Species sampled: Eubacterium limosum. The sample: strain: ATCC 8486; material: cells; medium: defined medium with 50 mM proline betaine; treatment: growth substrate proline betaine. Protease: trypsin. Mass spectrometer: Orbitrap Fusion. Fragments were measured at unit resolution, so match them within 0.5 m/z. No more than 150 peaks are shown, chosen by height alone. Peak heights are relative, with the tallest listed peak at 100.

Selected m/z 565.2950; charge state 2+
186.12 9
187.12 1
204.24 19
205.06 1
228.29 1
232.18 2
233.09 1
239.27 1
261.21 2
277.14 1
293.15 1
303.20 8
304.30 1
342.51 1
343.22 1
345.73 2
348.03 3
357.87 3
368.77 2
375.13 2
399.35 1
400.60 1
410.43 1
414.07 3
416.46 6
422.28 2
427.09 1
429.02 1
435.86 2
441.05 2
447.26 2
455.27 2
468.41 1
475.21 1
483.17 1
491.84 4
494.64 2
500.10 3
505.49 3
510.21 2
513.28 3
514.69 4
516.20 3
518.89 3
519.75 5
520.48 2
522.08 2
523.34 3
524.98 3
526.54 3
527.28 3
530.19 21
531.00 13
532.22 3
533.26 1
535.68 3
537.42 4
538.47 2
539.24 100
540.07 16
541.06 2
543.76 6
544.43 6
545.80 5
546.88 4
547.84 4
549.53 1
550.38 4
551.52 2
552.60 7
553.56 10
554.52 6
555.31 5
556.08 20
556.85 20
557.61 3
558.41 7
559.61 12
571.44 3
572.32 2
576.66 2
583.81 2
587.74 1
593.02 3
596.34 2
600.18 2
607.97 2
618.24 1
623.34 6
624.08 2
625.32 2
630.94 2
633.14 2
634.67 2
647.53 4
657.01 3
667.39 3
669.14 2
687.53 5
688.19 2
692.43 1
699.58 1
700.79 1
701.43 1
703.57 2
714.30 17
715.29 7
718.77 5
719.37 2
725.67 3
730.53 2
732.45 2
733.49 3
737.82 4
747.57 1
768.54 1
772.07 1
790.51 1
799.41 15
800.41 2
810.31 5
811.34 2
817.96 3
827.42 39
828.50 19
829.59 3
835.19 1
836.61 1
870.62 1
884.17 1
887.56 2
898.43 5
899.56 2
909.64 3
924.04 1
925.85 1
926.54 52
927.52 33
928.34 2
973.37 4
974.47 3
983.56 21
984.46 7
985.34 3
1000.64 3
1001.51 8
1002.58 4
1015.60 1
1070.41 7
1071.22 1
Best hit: RYYAC[Carbamidomethyl]IVGK
Est. probability: 0.99
Not ruled out: n/a
Mods: carbamidomethylation on C5; Theoretical neutral mass: 1128.5750 Da; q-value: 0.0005; Precursor neutral mass: 1128.575 Da
Interpreted peaks: 926.54 b7; 827.42 b6; 927.52 b7 isotope; 983.56 b8; 204.24 y2; 828.50 b6 isotope; 714.30 b5; 799.41 a6; 186.12 y2-H2O; 303.20 y3 or b2-NH3; 715.29 b5 isotope; 984.46 b8 isotope; 455.27 a3